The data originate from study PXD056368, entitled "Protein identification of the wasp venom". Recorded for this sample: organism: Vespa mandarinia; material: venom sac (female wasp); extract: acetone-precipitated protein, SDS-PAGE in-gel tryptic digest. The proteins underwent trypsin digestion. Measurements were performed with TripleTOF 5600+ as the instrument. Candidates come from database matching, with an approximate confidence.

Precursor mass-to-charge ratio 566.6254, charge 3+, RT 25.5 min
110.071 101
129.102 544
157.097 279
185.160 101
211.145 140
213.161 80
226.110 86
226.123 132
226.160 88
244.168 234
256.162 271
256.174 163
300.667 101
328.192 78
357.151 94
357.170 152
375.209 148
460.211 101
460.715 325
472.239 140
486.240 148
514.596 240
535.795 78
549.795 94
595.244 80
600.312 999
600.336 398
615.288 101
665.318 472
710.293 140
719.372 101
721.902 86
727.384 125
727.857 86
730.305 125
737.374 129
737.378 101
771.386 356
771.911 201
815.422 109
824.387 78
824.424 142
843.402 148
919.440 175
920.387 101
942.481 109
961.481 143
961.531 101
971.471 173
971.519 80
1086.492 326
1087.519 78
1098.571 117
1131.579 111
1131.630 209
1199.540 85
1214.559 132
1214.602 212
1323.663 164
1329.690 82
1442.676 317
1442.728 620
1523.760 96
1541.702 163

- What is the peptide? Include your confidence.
  GVVIDKDFSHPQMPK
Confidence: very high, 99%

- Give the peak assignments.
  244.168 is y2, 375.209 is y3, 600.312 is y5, 300.667 is y5++, 737.378 is y6, 824.424 is y7, 971.471 is y8, 486.240 is y8++, 1086.492 is y9, 1214.602 is y10, 665.318 is y11++, 1442.728 is y12, 771.386 is y13++, 514.596 is y13+++, 157.097 is b2, 256.162 is b3, 961.481 is b9, 1098.571 is b10, 1323.663 is b12, 727.857 is b13++, 1523.760 is y13-H2O, 472.239 is b9-H2O++, 129.102 is a2, 213.161 is int. VI, 110.071 is imm. H